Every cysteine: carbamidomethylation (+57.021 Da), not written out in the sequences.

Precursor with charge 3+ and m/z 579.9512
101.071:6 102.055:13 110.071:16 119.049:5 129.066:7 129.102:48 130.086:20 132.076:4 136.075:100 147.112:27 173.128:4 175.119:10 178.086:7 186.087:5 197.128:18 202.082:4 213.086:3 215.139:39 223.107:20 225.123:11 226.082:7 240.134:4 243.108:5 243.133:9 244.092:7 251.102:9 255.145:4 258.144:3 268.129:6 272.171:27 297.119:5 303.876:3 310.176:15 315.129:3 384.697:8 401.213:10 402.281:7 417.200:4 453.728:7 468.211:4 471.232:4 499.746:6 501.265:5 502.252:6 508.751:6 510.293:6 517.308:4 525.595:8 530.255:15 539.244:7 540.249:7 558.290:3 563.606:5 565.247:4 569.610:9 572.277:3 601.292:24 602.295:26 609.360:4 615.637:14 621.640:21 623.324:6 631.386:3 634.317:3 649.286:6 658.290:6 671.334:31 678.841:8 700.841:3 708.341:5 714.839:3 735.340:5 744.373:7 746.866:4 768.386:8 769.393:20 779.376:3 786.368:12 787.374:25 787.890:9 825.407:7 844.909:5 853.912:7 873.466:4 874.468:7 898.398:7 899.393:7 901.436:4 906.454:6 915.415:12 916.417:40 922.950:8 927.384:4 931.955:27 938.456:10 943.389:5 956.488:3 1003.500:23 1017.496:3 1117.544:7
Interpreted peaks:
147.112  y1
310.176  y2
510.293  y4
609.360  y5
769.393  y6
906.454  y7
453.728  y7(2+)
1003.500  y8
502.252  y8(2+)
1117.544  y9
623.324  y10(2+)
744.373  y12(2+)
787.890  y13(2+)
525.595  y13(3+)
251.102  b2
735.340  b6
565.247  b9(2+)
658.290  b11(2+)
714.839  b12(2+)
129.102  y1-H2O
130.086  y1-NH3
678.841  y11-NH3(2+)
779.376  y13-NH3(2+)
649.286  b11-H2O(2+)
223.107  a2
101.071  imm(Q)
110.071  imm(H)
136.075  imm(Y)
Candidates:
- YSNQKNPHCVSLYK - confident, 99%
Mods: only the fixed ones
Molecular formula: C76H116N22O23S
Mass error: +0.8 ppm
Share of listed intensity explained: 38%
Protein match: Dipeptidyl peptidase 8 (DPP8, Q6V1X1)
Position in protein: 588-601
Organism: Homo sapiens
Neutral mass: 1736.832 Da
Likely co-fragmented peptide: EIENAAEEPR, 2+, precursor 579.27. Ions: y1 175.119, b2 243.133, y2 272.171, y3 401.213, y4 530.255, y5 601.292, y7 786.368, y8 915.415

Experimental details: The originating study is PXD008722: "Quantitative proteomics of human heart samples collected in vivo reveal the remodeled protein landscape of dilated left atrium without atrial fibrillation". Species: Homo sapiens. Sample details: material: right atrium biopsy; clinical group: mitral valve regurgitation; fraction: 3. Protease used: trypsin. Measured on Q Exactive (HCD).